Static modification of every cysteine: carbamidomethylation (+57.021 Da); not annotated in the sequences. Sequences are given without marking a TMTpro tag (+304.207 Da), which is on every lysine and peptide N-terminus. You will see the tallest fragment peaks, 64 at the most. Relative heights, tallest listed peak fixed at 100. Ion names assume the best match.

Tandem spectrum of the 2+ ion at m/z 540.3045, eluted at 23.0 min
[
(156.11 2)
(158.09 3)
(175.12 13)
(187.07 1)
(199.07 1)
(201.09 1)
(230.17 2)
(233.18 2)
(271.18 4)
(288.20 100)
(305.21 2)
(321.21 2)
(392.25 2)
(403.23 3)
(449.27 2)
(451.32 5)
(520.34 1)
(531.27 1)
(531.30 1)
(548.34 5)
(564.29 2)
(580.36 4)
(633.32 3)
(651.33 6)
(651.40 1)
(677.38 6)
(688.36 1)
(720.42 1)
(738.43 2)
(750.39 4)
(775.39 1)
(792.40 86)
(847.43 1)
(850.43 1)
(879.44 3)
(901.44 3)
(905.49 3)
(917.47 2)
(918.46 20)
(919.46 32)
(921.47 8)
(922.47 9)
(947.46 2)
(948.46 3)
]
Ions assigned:
* 175.12 = y(1) +R
* 288.20 = y(2) +L
* 403.23 = y(3) +D
* 688.36 = y(6) +GVE
* 392.25 = b(1) +S
* 449.27 = b(2) +G
* 548.34 = b(3) +V
* 677.38 = b(4) +E
* 792.40 = b(5) +D
* 905.49 = b(6) +L
* 158.09 = y(1)-NH3
* 271.18 = y(2)-NH3
* 520.34 = a(3)
* 531.30 = parent-H2O(2+)
* 305.21 = whole tag
Match: SGVEDLR
Reliability: very strong, 99%
Chemical formula: C39[13C]7H79N11[15N]2O16
Monoisotopic mass: 1078.5943 Da
Precursor error: +0.1 ppm
Share of listed intensity explained: 65%
Bond coverage: 6 of 6
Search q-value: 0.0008
Observed mass: 1078.594 Da
Residues whose order the peaks leave open: none

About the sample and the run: The sample derives from Mus musculus. For digestion, trypsin was used. Method used for fragmentation: HCD.